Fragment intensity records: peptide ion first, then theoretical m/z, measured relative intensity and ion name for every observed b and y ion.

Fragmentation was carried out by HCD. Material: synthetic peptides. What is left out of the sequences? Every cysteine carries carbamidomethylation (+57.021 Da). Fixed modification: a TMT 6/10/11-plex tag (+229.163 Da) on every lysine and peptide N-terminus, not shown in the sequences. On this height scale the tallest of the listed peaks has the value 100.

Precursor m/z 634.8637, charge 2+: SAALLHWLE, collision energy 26
pk 261.145 2 y2
pk 411.755 96 b6++
pk 447.224 9 y3
pk 459.276 2 b3
pk 504.795 100 b7++
pk 561.337 66 b8++
pk 572.361 7 b4
pk 584.283 8 y4
pk 685.445 29 b5
pk 697.367 1 y5
pk 822.503 19 b6

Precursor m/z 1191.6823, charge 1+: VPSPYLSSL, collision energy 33
pk 219.134 2 y2
pk 306.166 1 y3
pk 329.239 100 b1
pk 419.250 3 y4
pk 426.291 7 b2
pk 513.323 33 b3
pk 679.366 33 y6
pk 766.398 4 y7
pk 773.440 19 b5
pk 863.451 38 y8
pk 886.524 18 b6
pk 973.556 10 b7
pk 1060.588 4 b8

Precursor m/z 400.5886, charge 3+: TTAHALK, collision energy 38
pk 245.184 1 y2++
pk 320.684 26 b4++
pk 331.218 7 b1
pk 349.232 5 y4++
pk 356.203 5 b5++
pk 376.276 49 y1
pk 432.266 35 b2
pk 489.360 46 y2
pk 503.303 100 b3
pk 560.397 38 y3
pk 640.362 4 b4
pk 697.456 1 y4

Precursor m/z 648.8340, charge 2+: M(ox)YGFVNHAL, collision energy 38
pk 132.102 5 y1
pk 203.139 8 y2
pk 340.198 43 y3
pk 377.206 23 b1
pk 454.241 11 y4
pk 540.269 14 b2
pk 547.768 22 b7++
pk 553.309 1 y5
pk 583.287 5 b8++
pk 597.290 33 b3
pk 744.359 72 b4
pk 757.399 1 y7
pk 843.427 44 b5
pk 920.462 1 y8
pk 957.470 100 b6